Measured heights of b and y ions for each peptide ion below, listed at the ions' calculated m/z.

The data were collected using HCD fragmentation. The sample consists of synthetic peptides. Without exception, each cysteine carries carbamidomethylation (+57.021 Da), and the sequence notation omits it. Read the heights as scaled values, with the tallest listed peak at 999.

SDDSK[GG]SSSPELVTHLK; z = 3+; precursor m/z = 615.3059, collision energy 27
147.11,"50" y1+
203.07,"260" b2+
260.20,"70" y2+
299.19,"20" y5++
318.09,"130" b3+
355.73,"60" y6++
367.65,"10" b6++
397.26,"70" y3+
405.13,"40" b4+
454.68,"30" b8++
468.78,"999" y8++
498.30,"290" y4+
512.30,"120" y9++
555.81,"30" y10++
567.73,"40" b10++
597.37,"390" y5+
599.33,"120" y11++
624.27,"30" b11++
647.26,"60" b5+
710.46,"390" y6+
720.40,"140" y12++
734.30,"80" b6+
763.91,"160" y13++
821.43,"340" y14++
839.50,"200" y7+
878.94,"60" y15++
908.36,"240" b8+
936.55,"400" y8+
1023.58,"60" y9+
1110.62,"50" y10+
1134.45,"130" b10+
1197.65,"70" y11+
1247.54,"30" b11+

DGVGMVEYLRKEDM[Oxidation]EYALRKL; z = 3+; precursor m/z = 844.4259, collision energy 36
132.10,"79" y1+
173.06,"587" b2+
260.20,"238" y2+
272.12,"587" b3+
329.15,"999" b4+
416.30,"95" y3+
460.19,"317" b5+
529.38,"79" y4+
559.25,"63" b6+
600.42,"222" y5+
689.35,"95" b12++
746.86,"63" b13++
763.48,"476" y6+
784.42,"159" y12++
840.96,"190" y13++
892.53,"111" y7+
922.49,"428" y14++
987.01,"714" y15++
1036.55,"714" y16++
1039.56,"238" y8+
1102.07,"190" y17++
1130.58,"650" y18++

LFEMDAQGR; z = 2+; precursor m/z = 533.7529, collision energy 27
175.12,"10" y1+
232.14,"70" y2+
261.16,"410" b2+
360.20,"50" y3+
390.20,"150" b3+
403.68,"10" y7++
431.24,"140" y4+
477.21,"90" y8++
521.24,"10" b4+
546.26,"260" y5+
677.30,"440" y6+
806.35,"999" y7+
953.41,"160" y8+

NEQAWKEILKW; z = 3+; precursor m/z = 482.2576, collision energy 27
205.10,"629" y1+
223.64,"40" y3++
244.09,"410" b2+
280.18,"70" y4++
333.19,"639" y2+
372.15,"130" b3+
379.19,"30" b6++
408.75,"360" y6++
443.19,"140" b4+
443.71,"30" b7++
446.28,"699" y3+
501.79,"420" y7++
537.31,"999" y8++
559.36,"330" y4+
601.34,"749" y9++
665.86,"460" y10++
688.40,"450" y5+
816.50,"170" y6+
886.41,"120" b7+
999.49,"50" b8+
1002.58,"80" y7+

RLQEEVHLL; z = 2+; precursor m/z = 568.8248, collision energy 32
132.10,"20" y1+
245.19,"100" y2+
328.67,"20" b5++
382.24,"80" y3+
398.25,"20" b3+
446.74,"949" b7++
481.31,"20" y4+
503.28,"130" b8++
527.29,"50" b4+
656.34,"360" b5+
755.40,"999" b6+
892.46,"210" b7+

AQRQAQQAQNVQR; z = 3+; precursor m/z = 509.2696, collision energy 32
175.12,"230" y1+
200.10,"260" b2+
242.63,"50" b4++
278.15,"70" b5++
303.18,"240" y2+
342.18,"380" b6++
356.20,"150" b3+
402.25,"200" y3+
406.21,"260" b7++
441.73,"90" b8++
484.26,"250" b4+
516.29,"769" y4+
555.30,"340" b5+
644.35,"999" y5+
663.85,"420" y11++
683.36,"569" b6+
715.38,"859" y6+
811.42,"160" b7+
843.44,"360" y7+
882.45,"130" b8+

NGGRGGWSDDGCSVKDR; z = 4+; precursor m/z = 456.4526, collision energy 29
172.07,"40" b2+
175.12,"140" y1+
290.15,"90" y2+
302.67,"50" y5++
380.16,"60" y10+++
382.69,"100" y6++
385.19,"40" b4+
411.20,"579" y7++
418.24,"180" y3+
468.71,"869" y8++
499.24,"40" b6+
517.31,"100" y4+
526.23,"789" y9++
530.22,"10" b11++
551.25,"130" y15+++
569.74,"869" y10++
570.25,"999" y16+++
604.34,"270" y5+
662.78,"10" y11++
685.32,"30" b7+
719.80,"10" y13++
764.37,"60" y6+
821.39,"70" y7+
936.42,"40" y8+

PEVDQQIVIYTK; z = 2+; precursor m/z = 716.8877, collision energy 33
147.11,"210" y1+
227.10,"999" b2+
248.16,"340" y2+
326.17,"200" b3+
411.22,"410" y3+
441.20,"220" b4+
524.31,"260" y4+
569.26,"60" b5+
623.38,"180" y5+
697.32,"140" b6+
736.46,"100" y6+
810.40,"150" b7+
864.52,"70" y7+
909.47,"110" b8+
992.58,"70" y8+
1022.55,"50" b9+
1107.60,"150" y9+
1206.67,"160" y10+
1335.72,"40" y11+

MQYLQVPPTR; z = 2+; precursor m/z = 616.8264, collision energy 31
175.12,"160" y1+
260.11,"639" b2+
373.22,"60" y3+
423.17,"300" b3+
470.27,"999" y4+
536.25,"60" b4+
569.34,"320" y5+
664.31,"30" b5+
697.40,"470" y6+
763.38,"30" b6+
810.48,"420" y7+
973.55,"779" y8+
1101.61,"40" y9+

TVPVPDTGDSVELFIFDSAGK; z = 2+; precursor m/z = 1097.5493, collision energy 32
147.11,"60" y1+
201.12,"310" b2+
204.13,"170" y2+
275.17,"100" y3+
298.18,"330" b3+
362.20,"300" y4+
397.24,"60" b4+
477.23,"210" y5+
624.30,"470" y6+
737.38,"310" y7+
793.39,"20" y15++
884.45,"390" y8+
899.43,"999" y17++
948.96,"60" y18++
997.54,"280" y9+
1126.58,"380" y10+
1225.65,"120" y11+
1312.68,"200" y12+
1427.71,"60" y13+
1484.73,"130" y14+
1585.77,"150" y15+
1700.80,"70" y16+
1797.85,"330" y17+
1993.98,"20" y19+

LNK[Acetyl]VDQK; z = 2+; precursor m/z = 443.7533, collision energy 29
147.11,"999" y1+
228.13,"480" b2+
275.17,"450" y2+
330.19,"60" y5++
390.20,"450" y3+
398.24,"420" b3+
489.27,"400" y4+
659.37,"889" y5+
773.42,"929" y6+

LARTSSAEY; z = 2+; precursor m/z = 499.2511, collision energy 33
182.08,"929" y1+
185.13,"20" b2+
311.12,"20" y2+
341.23,"50" b3+
408.71,"10" b8++
442.28,"20" b4+
529.31,"50" b5+
616.34,"230" b6+
687.38,"769" b7+
813.37,"40" y7+
816.42,"999" b8+
884.41,"40" y8+